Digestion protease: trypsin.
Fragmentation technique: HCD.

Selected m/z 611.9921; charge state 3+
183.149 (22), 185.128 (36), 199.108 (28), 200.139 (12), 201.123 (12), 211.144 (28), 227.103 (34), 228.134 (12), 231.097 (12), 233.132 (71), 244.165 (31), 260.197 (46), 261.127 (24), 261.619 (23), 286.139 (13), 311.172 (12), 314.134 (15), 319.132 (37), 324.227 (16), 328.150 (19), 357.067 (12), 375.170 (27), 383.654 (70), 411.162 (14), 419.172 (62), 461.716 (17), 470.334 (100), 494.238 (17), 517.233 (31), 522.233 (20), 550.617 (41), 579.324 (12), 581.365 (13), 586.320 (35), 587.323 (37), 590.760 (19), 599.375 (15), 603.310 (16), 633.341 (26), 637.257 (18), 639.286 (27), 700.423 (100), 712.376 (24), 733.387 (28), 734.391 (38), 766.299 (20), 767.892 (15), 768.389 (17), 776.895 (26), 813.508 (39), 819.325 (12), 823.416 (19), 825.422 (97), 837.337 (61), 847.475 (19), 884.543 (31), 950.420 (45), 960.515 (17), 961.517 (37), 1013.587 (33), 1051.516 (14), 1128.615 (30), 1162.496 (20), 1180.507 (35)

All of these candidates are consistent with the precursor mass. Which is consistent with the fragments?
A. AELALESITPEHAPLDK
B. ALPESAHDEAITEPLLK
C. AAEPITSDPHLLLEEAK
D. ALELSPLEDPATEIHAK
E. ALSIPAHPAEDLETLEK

Select B (ALPESAHDEAITEPLLK). The number of matched b and y ions is 0 for A, 14 for B, 1 for C, 2 for D and 2 for E.

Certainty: almost certain, 99%
Marked peaks: 260.197 [y2] | 470.334 [y4] | 599.375 [y5] | 700.423 [y6] | 813.508 [y7] | 884.543 [y8] | 1013.587 [y9] | 1128.615 [y10] | 633.341 [y11++] | 712.376 [y13++] | 776.895 [y14++] | 825.422 [y15++] | 550.617 [y15+++] | 185.128 [b2] | 950.420 [b9] | 581.365 [y5-H2O] | 767.892 [y14-H2O++] | 768.389 [y14-NH3++] | 314.134 [int PES] | 324.227 [int PLL] | 328.150 [int TEP] | 411.162 [int SAHD] | 522.233 [int PESAH] | 637.257 [int PESAHD]